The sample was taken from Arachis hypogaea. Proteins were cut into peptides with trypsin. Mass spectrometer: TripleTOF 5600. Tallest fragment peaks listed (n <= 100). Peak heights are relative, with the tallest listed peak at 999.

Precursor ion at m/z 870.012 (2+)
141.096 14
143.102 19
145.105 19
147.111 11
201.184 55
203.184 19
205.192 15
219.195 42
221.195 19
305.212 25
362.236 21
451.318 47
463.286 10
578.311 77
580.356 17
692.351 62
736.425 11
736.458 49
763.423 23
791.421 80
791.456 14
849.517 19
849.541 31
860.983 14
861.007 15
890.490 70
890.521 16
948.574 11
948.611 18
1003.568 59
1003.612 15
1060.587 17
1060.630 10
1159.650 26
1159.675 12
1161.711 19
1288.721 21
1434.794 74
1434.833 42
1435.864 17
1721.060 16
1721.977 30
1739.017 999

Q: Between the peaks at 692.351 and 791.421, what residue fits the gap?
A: The gap equals 99.070 and corresponds to valine (V), which has a residue mass of 99.068.

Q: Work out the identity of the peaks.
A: 451.318 (y1 +K(itraq8)), 580.356 (y2 +E), 736.458 (y4 +GV), 849.541 (y5 +L), 948.611 (y6 +V), 1161.711 (y8 +NV), 362.236 (b1 +(itraq8)-G), 463.286 (b2 +T), 578.311 (b3 +D), 692.351 (b4 +N), 791.421 (b5 +V), 890.490 (b6 +V), 1003.568 (b7 +L), 1060.587 (b8 +G), 1159.675 (b9 +V), 1288.721 (b10 +E), 763.423 (a5), 861.007 (precursor-H2O²⁺), 1739.017 (precursor), 305.212 (whole tag)

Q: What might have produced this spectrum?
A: (itraq8)-GTDNVVLGVEK(itraq8), 0.99

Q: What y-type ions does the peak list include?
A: y1, y2, y4, y5, y6 and y8.

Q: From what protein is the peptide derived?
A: Proteasome subunit alpha type (Ahy_A01g003955, A0A445EUM0), residues 38 to 48; it is shared, with other genes numbering 1.

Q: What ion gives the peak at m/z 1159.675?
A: Ion b9 is the peak at m/z 1159.675: the first 9 residues (GTDNVVLGV), charge 1+.